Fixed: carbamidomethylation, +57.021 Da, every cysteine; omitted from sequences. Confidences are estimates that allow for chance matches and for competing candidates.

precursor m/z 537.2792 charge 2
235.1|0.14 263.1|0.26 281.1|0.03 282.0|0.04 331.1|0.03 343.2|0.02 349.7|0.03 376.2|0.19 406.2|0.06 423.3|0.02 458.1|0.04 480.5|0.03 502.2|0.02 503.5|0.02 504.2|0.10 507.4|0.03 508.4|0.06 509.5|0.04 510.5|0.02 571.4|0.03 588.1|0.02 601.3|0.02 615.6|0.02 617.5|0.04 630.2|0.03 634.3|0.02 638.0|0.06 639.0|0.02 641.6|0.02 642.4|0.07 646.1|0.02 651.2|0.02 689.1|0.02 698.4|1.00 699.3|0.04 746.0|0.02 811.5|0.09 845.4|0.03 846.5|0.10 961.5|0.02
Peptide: DFIPPELDK (0.99)
Chemical formula: C50H76N10O16
Monoisotopic mass: 1072.5441 Da
Precursor error: -0.2 ppm
Protein: DNA polymerase III, beta chain (dnaN, Q602E8)
Protein positions: 201-209
Species: Mesomycoplasma hyopneumoniae
Precursor neutral mass: 1072.544 Da
Assignments:
235.1|0.14[a2] 263.1|0.26[b2] 281.1|0.03[n/a] 282.0|0.04[n/a] 331.1|0.03[n/a] 343.2|0.02[n/a] 349.7|0.03[y6(2+)] 376.2|0.19[b3] 406.2|0.06[y7(2+)] 423.3|0.02[n/a] 458.1|0.04[n/a] 480.5|0.03[n/a] 502.2|0.02[n/a] 503.5|0.02[n/a] 504.2|0.10[y4] 507.4|0.03[n/a] 508.4|0.06[n/a] 509.5|0.04[n/a] 510.5|0.02[n/a] 571.4|0.03[n/a] 588.1|0.02[n/a] 601.3|0.02[y5] 615.6|0.02[n/a] 617.5|0.04[n/a] 630.2|0.03[n/a] 634.3|0.02[n/a] 638.0|0.06[n/a] 639.0|0.02[n/a] 641.6|0.02[n/a] 642.4|0.07[n/a] 646.1|0.02[n/a] 651.2|0.02[n/a] 689.1|0.02[n/a] 698.4|1.00[y6] 699.3|0.04[n/a] 746.0|0.02[n/a] 811.5|0.09[y7] 845.4|0.03[n/a] 846.5|0.10[n/a] 961.5|0.02[n/a]

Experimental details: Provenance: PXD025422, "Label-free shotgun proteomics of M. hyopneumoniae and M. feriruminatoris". The study covers Mesomycoplasma hyopneumoniae 232 and Mycoplasma feriruminatoris. Whole-proteome label-free shotgun comparison of a slow-growing mycoplasma (M. hyopneumoniae) and a fast-growing one (M. feriruminatoris) to study proteome features linked to growth rate. Cells of each species were grown in their own medium, lysed with urea or SDS buffer, with two biological replicates per condition and species. Enzymatic digestion was performed using trypsin. Fragmentation by CID; spectra measured on LTQ Orbitrap Velos. Fragment tolerance: 0.5 m/z.